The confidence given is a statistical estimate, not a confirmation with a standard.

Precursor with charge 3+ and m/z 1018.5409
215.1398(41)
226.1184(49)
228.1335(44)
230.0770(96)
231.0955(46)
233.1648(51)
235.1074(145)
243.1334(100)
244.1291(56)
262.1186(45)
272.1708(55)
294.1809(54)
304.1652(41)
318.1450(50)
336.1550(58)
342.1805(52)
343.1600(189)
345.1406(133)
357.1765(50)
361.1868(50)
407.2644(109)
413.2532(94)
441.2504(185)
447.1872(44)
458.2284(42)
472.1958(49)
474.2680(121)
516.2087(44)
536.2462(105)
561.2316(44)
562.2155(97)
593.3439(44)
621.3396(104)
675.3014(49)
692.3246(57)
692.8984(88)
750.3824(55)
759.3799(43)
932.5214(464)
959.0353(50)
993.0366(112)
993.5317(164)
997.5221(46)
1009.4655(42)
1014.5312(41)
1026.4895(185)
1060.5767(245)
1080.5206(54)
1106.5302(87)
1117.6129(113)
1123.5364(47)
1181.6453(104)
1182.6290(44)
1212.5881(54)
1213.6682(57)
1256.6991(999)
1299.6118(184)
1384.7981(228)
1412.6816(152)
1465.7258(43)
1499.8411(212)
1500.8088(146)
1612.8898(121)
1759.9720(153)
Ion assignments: 272.17 -> y2, 474.27 -> y4, 294.18 -> y5 2+, 932.52 -> y8, 1060.58 -> y9, 1256.70 -> y11, 1384.80 -> y12, 692.90 -> y12 2+, 1499.84 -> y13, 1612.89 -> y14, 1759.97 -> y15, 1181.65 -> y21 2+, 235.11 -> b2, 336.16 -> b3, 692.32 -> b6, 997.52 -> b18 2+, 318.15 -> b3-H2O, 447.19 -> b4-H2O, 561.23 -> b5-H2O, 562.22 -> b5-NH3, 675.30 -> b6-NH3, 215.14 -> internal-TI, 226.12 -> internal-QP, 228.13 -> internal-NI, 231.10 -> internal-TE, 243.13 -> internal-IE, 244.13 -> internal-DK, 262.12 -> internal-GFG, 304.17 -> internal-FGV, 345.14 -> internal-TEN, 357.18 -> internal-ENI, 361.19 -> internal-GFGV
Suggested sequence: SFTENIEIGFGVFIDKPVQPFTITTPR (99%)
Modifications: none; Elemental formula: C143H217N33O41; Theoretical neutral mass: 3052.5910 Da; Precursor error: +3.2 ppm; Bonds covered: 13 of 26; From protein: Integrin beta (DPMN_058430, A0A9D4C1R3); Position in protein: 157-183; Taxon: Dreissena polymorpha; Measured neutral mass: 3052.601 Da

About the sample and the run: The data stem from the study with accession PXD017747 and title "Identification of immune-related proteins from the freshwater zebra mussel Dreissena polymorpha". The sample was sourced from Dreissena polymorpha. Digestion enzyme: trypsin. Mass spectrometer: Q Exactive HF.